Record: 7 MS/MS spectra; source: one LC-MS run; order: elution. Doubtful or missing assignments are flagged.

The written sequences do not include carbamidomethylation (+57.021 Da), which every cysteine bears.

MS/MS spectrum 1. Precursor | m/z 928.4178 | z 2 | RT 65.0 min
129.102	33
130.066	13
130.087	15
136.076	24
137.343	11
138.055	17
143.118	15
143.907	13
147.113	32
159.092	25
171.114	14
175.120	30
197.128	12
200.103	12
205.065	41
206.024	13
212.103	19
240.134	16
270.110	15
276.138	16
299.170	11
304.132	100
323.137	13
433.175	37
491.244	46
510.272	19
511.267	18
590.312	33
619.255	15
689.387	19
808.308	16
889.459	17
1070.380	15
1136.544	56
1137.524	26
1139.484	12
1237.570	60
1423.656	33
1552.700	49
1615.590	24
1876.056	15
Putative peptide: M(+15.99)GVEWTSCAEVVSQEK
Chance of being right: 99%
Other possibilities: none found
Ions assigned:
- y1-H2O+, 129.10
- y1-NH3+, 130.09
- y1+, 147.11
- immonium W, 159.09
- b2+, 205.07
- b3-CH4SO+, 240.13
- a3+, 276.14
- b3+, 304.13
- b4+, 433.18
- y4+, 491.24
- y5+, 590.31
- b5+, 619.26
- y6+, 689.39
- y8+, 889.46
- y10+, 1136.54
- y11+, 1237.57
- y12+, 1423.66
- y13+, 1552.70

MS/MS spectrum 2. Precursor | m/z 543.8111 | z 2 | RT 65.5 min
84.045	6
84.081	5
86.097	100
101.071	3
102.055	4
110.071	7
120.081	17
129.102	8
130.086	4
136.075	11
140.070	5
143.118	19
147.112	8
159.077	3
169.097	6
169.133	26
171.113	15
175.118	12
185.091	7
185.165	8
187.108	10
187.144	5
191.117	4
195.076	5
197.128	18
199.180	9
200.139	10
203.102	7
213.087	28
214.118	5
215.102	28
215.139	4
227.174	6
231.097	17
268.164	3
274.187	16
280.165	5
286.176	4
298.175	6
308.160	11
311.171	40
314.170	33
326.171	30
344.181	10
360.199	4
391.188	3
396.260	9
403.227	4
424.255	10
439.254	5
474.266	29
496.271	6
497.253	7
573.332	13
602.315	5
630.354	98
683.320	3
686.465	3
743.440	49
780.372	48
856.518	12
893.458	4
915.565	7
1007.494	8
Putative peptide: TELLPKTER
Chance of being right: 95%
Other possibilities: none found
Ions assigned:
- immonium E-H2O, 84.05
- immonium K-NH3, 84.08
- immonium L/I, 86.10
- immonium E, 102.06
- y1+, 175.12
- int LL-CO, 199.18
- a2+, 203.10
- b2-H2O+, 213.09
- int LL, 227.17
- b2+, 231.10
- b3-H2O+, 326.17
- b3+, 344.18
- b4-H2O+, 439.25
- y5+, 630.35
- y6+, 743.44
- y7+, 856.52
Apparently also in the isolation window: VDVIPVNLPGEHGQR, charge 3, m/z 543.96; its peaks: b2+ 215.10, b3+ 314.17, y3+ 360.20, y4+ 497.25, y6+ 683.32, y7+ 780.37, y8+ 893.46, y9+ 1007.49

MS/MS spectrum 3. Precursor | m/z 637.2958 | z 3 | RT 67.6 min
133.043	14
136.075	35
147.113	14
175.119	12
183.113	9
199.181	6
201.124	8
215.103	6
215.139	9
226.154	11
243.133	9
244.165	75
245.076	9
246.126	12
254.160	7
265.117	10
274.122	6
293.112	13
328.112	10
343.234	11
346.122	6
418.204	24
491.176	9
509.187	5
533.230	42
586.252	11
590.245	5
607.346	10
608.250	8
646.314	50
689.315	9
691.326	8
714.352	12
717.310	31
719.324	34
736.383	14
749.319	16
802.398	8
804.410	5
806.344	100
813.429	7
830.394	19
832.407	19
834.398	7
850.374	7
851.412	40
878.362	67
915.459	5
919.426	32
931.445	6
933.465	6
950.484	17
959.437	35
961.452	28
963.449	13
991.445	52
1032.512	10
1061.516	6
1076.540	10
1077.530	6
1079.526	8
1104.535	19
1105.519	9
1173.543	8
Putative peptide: SACIYNPIIYCFM(+15.99)NK
Chance of being right: 75%
Other possibilities: other (prob. 25%)
Ions assigned:
- immonium C(cam), 133.04
- immonium Y, 136.08
- y1+, 147.11
- b7+, 806.34
- y6+, 878.36
- b8+, 919.43
- y7+, 991.45
- b9+, 1032.51
- y8+, 1104.54

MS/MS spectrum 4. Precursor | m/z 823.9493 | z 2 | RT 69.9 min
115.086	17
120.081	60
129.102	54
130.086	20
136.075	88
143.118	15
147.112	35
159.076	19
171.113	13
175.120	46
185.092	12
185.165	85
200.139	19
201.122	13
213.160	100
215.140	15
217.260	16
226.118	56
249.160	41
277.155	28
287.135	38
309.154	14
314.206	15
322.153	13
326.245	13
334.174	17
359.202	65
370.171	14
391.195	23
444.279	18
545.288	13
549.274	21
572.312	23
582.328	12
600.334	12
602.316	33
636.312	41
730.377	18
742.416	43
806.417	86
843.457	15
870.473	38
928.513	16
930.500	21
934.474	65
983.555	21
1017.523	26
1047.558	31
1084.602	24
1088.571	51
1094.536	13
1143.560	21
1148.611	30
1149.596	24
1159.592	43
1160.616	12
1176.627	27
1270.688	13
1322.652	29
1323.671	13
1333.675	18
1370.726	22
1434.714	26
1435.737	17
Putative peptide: VITGQTLQGLSNLM(+15.99)R
Chance of being right: 99%
Other possibilities: none found
Ions assigned:
- y1+, 175.12
- a2+, 185.17
- b2+, 213.16
- int TGQ, 287.14
- b3+, 314.21
- y2+, 322.15
- y4+, 549.27
- y5-CH4SO+, 572.31
- b6-H2O+, 582.33
- b6+, 600.33
- y5+, 636.31
- y7-CH4SO+, 742.42
- y7+, 806.42
- y8-CH4SO+, 870.47
- y8+, 934.47
- y9-CH4SO+, 983.56
- y9+, 1047.56
- y10-CH4SO+, 1084.60
- y10+, 1148.61
- y12+, 1333.68
- y13-CH4SO+, 1370.73

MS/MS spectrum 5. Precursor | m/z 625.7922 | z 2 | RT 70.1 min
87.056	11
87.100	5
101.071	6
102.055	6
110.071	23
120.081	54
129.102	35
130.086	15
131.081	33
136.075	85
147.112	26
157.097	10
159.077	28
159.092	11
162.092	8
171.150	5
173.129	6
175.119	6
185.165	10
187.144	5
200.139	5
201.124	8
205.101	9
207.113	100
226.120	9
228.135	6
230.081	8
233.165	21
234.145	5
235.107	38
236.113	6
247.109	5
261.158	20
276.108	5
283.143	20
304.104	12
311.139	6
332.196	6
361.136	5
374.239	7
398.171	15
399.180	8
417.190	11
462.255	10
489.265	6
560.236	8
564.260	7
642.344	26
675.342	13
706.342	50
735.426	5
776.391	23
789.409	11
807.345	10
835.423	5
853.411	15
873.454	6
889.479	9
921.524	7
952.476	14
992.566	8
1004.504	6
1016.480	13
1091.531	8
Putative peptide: SFYFPM(+15.99)SIDK
Chance of being right: 99%
Other possibilities: none found
Ions assigned:
- immonium F, 120.08
- y1-H2O+, 129.10
- y1-NH3+, 130.09
- immonium Y, 136.08
- y1+, 147.11
- int SI-CO, 173.13
- int SI, 201.12
- a2+, 207.11
- b2+, 235.11
- int FY-CO, 283.14
- int FY, 311.14
- b3+, 398.17
- y4+, 462.26
- int PM(+15.99)SID, 560.24
- y6-CH4SO+, 642.34
- y6+, 706.34
- y7-CH4SO+, 789.41
- y7+, 853.41
- y8-CH4SO+, 952.48
- y8+, 1016.48
Apparently also in the isolation window: SASDLTWDNLK, charge 2, m/z 625.31; its peaks: b2+ 159.08, b4+ 361.14, y3+ 374.24, y4+ 489.27, y5+ 675.34, y6+ 776.39, y7+ 889.48, y8+ 1004.50, y9+ 1091.53

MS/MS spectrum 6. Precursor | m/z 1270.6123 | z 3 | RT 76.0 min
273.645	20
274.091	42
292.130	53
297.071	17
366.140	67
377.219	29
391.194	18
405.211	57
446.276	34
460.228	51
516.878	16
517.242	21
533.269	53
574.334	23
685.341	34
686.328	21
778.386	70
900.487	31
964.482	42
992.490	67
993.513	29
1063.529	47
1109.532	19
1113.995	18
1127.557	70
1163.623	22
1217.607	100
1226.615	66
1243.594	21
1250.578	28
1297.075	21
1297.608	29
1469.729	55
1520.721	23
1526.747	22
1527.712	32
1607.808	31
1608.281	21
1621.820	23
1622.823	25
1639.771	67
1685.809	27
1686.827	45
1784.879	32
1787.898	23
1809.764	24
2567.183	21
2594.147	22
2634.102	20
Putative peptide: AAVYQPQPHPQPPPYGHCVTDSGVVYSVGM(+15.99)QWLK
Chance of being right: 90%
Other possibilities: none found
Ions assigned:
- int YQ, 292.13
- a4+, 377.22
- int VYQ, 391.19
- b4+, 405.21
- y3+, 446.28
- int PQPH, 460.23
- b5+, 533.27
- y4+, 574.33
- int PQPHPQ, 685.34
- y6+, 778.39
- y8-CH4SO+, 900.49
- y8+, 964.48
- b9+, 992.49
- y9-H2O+, 1109.53
- y9+, 1127.56
- b11+, 1217.61
- y10+, 1226.62
- b12-NH3+, 1297.61
- y13+, 1469.73
- y15-CH4SO+, 1621.82
- y15-CH4SO+ isotope, 1622.82
- y15+, 1685.81
- y15+ isotope, 1686.83
- y16+, 1784.88
- b24-NH3+, 2567.18

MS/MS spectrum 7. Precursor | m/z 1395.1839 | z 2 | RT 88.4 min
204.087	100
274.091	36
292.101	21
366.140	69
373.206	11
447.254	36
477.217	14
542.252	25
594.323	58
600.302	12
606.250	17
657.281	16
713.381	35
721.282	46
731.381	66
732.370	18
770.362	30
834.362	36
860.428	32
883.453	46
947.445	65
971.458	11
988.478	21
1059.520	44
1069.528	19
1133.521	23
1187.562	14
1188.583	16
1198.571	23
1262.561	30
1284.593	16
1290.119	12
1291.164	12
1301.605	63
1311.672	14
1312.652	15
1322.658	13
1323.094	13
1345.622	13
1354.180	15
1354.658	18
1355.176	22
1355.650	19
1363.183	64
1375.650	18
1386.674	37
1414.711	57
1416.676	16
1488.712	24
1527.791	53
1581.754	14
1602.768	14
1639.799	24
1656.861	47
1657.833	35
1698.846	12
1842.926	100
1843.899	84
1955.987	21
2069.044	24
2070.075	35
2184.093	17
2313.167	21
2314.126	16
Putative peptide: SM(+15.99)GGKEDLIWELLNQAQEHFGKDK
Chance of being right: 99%
Other possibilities: none found
Ions assigned:
- b3+, 292.10
- y3-NH3+, 373.21
- y4+, 447.25
- b5+, 477.22
- b6-CH4SO+, 542.25
- y5+, 594.32
- b6+, 606.25
- b7-CH4SO+, 657.28
- y6-H2O+, 713.38
- b7+, 721.28
- y6+, 731.38
- b8-CH4SO+, 770.36
- b8+, 834.36
- y7+, 860.43
- b9-CH4SO+, 883.45
- b9+, 947.45
- y8-NH3+, 971.46
- y8+, 988.48
- y9+, 1059.52
- b10-CH4SO+, 1069.53
- b10+, 1133.52
- y10+, 1187.56
- b11-CH4SO+, 1198.57
- b11+, 1262.56
- y11-NH3+, 1284.59
- y11+, 1301.61
- precursor-CH4SO++, 1363.18
- b12+, 1375.65
- precursor-NH3++, 1386.67
- y12+, 1414.71
- b13+, 1488.71
- y13+, 1527.79
- b14+, 1602.77
- y14-NH3+, 1639.80
- y14+, 1656.86
- y15+, 1842.93
- y16+, 1955.99
- y17+, 2069.04
- y18+, 2184.09
- y19+, 2313.17

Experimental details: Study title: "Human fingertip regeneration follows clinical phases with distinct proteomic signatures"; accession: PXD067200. Organism: Homo sapiens. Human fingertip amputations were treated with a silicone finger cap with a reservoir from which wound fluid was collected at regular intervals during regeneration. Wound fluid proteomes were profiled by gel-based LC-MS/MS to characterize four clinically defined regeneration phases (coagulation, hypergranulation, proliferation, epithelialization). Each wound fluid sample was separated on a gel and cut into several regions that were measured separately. Experimental condition: material: wound fluid; clinical group: fingertip amputation wound; treatment: silicone finger cap. Digested with trypsin. Instrument for these spectra: Q Exactive HF.